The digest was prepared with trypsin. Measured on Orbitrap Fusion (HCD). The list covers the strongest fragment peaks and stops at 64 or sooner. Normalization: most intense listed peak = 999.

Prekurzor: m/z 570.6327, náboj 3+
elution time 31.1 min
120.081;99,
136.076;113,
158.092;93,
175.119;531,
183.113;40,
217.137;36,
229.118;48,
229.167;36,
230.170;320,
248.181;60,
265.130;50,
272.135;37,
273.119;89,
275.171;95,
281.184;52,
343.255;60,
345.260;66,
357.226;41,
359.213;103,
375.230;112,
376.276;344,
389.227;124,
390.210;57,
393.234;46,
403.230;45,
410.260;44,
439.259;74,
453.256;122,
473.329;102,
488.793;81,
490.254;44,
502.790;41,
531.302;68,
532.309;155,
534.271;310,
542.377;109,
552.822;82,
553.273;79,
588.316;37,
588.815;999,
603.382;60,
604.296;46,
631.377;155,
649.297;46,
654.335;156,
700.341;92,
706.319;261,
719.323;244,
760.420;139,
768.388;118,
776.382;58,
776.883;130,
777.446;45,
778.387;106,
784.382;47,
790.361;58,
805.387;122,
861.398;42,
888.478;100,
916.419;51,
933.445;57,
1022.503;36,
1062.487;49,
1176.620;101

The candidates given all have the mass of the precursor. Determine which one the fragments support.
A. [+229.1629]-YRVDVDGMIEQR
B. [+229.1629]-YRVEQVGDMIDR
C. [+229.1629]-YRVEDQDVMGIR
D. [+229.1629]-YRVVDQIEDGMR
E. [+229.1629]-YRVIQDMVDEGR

Select B ([+229.1629]-YRVEQVGDMIDR).

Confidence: 99%
Fragment ions: imm. Y 136.076, y1-NH3 158.092, y1 175.119, internal VE 229.118, tag ion 230.170, y2-H2O 272.135, y2-NH3 273.119, b2(2+) 275.171, b4(2+) 389.227, b1 393.234, y3 403.230, b5(2+) 453.256, b6(2+) 502.790, b7(2+) 531.302, b2-NH3 532.309, y4 534.271, b8(2+) 588.815, b3-NH3 631.377, y5 649.297, b9(2+) 654.335, y6 706.319, b4-NH3 760.420, b11(2+) 768.388, b4 777.446, y7 805.387, b5-NH3 888.478, y8-NH3 916.419, y8 933.445, y9 1062.487, b8 1176.620